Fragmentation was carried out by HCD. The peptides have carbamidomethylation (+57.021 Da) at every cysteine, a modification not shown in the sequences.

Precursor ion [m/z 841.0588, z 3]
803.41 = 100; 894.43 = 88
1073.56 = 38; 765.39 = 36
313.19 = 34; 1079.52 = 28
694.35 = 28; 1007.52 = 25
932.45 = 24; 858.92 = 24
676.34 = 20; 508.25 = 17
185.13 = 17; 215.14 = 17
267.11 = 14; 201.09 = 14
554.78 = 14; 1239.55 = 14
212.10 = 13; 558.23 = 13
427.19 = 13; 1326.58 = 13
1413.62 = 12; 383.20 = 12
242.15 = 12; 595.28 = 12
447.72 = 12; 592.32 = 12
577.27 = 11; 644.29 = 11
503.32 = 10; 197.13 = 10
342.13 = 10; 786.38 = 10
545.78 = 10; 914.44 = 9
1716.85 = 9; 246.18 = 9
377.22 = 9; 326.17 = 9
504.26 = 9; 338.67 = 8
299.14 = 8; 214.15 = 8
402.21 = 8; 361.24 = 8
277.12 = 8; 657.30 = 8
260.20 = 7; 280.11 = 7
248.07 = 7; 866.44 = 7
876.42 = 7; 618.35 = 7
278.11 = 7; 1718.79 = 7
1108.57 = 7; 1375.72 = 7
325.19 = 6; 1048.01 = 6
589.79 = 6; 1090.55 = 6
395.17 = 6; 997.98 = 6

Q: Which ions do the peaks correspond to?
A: [(246.18, "y2"), (377.22, "y3"), (592.32, "y5"), (803.41, "y7"), (402.21, "y7^2"), (932.45, "y8"), (1079.52, "y9"), (1239.55, "y10"), (1326.58, "y11"), (1413.62, "y12"), (267.11, "b2"), (395.17, "b3"), (508.25, "b4"), (595.28, "b5"), (694.35, "b6"), (765.39, "b7"), (383.20, "b7^2"), (894.43, "b8"), (447.72, "b8^2"), (1007.52, "b9"), (504.26, "b9^2"), (1108.57, "b10"), (554.78, "b10^2"), (786.38, "y7-NH3"), (914.44, "y8-H2O"), (577.27, "b5-H2O"), (676.34, "b6-H2O"), (338.67, "b6-H2O^2"), (876.42, "b8-H2O"), (1090.55, "b10-H2O"), (545.78, "b10-H2O^2"), (589.79, "b11-NH3^2"), (866.44, "a8"), (197.13, "int. IT-H2O"), (201.09, "int. AE"), (212.10, "int. PN"), (214.15, "int. QL-CO"), (215.14, "int. IT"), (242.15, "int. QL"), (248.07, "int. SC"), (277.12, "int. FE"), (299.14, "int. PNS"), (427.19, "int. PNSQ"), (558.23, "int. PNSQM"), (657.30, "int. PNSQMV")]

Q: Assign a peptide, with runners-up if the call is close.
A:
1. HEQLSVAEITSSCFEPNSQMVK (confidence 99%)

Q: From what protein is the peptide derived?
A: Tubulin alpha-8 chain (TUBA8, Q9NY65), residues 283 to 304.